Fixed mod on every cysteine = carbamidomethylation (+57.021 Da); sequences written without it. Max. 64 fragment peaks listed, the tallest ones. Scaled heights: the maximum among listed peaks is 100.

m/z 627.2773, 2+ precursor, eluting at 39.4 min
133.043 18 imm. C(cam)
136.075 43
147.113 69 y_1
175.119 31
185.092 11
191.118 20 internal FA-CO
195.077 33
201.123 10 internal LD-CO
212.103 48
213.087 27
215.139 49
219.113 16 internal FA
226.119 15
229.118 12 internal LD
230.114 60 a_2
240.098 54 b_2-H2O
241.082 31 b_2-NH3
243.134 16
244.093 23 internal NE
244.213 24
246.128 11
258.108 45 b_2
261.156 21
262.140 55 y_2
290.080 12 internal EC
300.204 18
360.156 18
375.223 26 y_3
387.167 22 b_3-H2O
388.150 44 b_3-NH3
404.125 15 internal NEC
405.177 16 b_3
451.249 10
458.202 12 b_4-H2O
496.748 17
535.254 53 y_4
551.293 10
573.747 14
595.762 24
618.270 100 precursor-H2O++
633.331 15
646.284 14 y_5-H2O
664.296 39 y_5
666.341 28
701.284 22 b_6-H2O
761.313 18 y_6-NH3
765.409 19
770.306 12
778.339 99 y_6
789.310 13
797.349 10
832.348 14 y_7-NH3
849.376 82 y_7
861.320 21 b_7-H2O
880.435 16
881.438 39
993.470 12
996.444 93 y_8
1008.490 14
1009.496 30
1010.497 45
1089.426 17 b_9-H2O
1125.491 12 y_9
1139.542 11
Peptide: QEFANECLDK
Probability: 0.99
Modified residues: only the fixed ones
Theoretical neutral mass: 1252.5394 Da
Cleavages seen: 9 of 9
Protein's organism: Entamoeba histolytica
Observed mass: 1252.540 Da
Order taken from the database: none

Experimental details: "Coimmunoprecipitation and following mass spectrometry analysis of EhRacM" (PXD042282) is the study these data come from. Organism: Entamoeba histolytica HM-1:IMSS. The sample: strain: HM-1:IMSS; material: trophozoites; genotype: HA-EhRacM overexpression; treatment: DSP crosslinking; medium: BIS medium; extract: anti-HA co-immunoprecipitation eluate. Digestion protease: trypsin. Mass spectrometer used: Orbitrap Fusion Lumos.